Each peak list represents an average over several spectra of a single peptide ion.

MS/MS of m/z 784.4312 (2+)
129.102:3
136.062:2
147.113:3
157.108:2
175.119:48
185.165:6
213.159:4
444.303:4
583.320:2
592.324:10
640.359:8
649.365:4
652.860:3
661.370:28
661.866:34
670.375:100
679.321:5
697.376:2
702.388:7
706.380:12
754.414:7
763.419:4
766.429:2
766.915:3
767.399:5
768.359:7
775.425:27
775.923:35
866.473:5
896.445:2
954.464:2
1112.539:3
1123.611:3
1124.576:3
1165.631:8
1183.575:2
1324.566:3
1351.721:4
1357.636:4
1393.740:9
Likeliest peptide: LDPVIGRDEEIRR [90%]
Formula: C66H114N22O22
Bond coverage: 4 of 12
Source protein: Chaperone protein ClpB (clpB, P63284)
Protein positions: 177-189
Stretches of unproven order: L1-D2, P3-D8, I11-R12
Labelled peaks:
m/z 670.375: y11 2+
m/z 175.119: y1
m/z 775.923: p-NH3 2+
m/z 661.866: y11-NH3 2+
m/z 661.370: y11-H2O 2+
m/z 775.425: p-H2O 2+
m/z 1393.740: b12
m/z 702.388: y5
m/z 185.165: int. VI-CO
m/z 866.473: b8
m/z 213.159: int. VI
m/z 444.303: y3
m/z 697.376: b12 2+
m/z 157.108: y1-H2O

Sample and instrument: Organism of origin: Escherichia coli. The fragmentation method was HCD.